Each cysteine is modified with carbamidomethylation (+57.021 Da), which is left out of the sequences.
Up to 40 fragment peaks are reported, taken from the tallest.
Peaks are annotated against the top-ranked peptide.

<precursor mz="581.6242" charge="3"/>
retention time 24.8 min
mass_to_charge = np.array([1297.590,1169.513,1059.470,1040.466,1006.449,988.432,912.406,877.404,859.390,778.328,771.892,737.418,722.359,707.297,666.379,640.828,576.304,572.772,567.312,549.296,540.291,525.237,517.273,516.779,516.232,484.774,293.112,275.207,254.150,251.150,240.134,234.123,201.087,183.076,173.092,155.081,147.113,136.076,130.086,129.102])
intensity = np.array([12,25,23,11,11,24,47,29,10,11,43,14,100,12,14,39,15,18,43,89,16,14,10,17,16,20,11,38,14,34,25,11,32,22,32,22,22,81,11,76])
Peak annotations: y1-H2O 129.10; y1-NH3 130.09; Imm-Y 136.08; y1 147.11; a2 173.09; b2-H2O 183.08; b2 201.09; y2 275.21; YE internal 293.11; y4 567.31; y9++ 576.30; y10++ 640.83; y5 666.38; y11++ 722.36; y6 737.42; y12++ 771.89; b7-H2O 859.39; b7 877.40; b8-H2O 988.43; b8 1006.45; b9-H2O 1059.47
Rank 1: EAVYEREEAVYEKK
Match confidence: almost certain
Mods: none
Chemical formula: C77H119N19O27
Calculated mass: 1741.8523 Da
Protein's organism: Mus musculus
Observed mass: 1741.851 Da
Order taken from the database: E1-A2, R6-E7, Y11-E12

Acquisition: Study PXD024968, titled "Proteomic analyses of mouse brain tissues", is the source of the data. The sample material stems from Mus musculus. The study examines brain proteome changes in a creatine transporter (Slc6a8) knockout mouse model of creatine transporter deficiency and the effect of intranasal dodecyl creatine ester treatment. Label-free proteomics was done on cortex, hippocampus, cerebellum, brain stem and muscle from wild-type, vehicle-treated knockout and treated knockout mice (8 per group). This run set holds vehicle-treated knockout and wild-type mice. The sample was digested using trypsin. Run on Q Exactive HF, fragmented with HCD.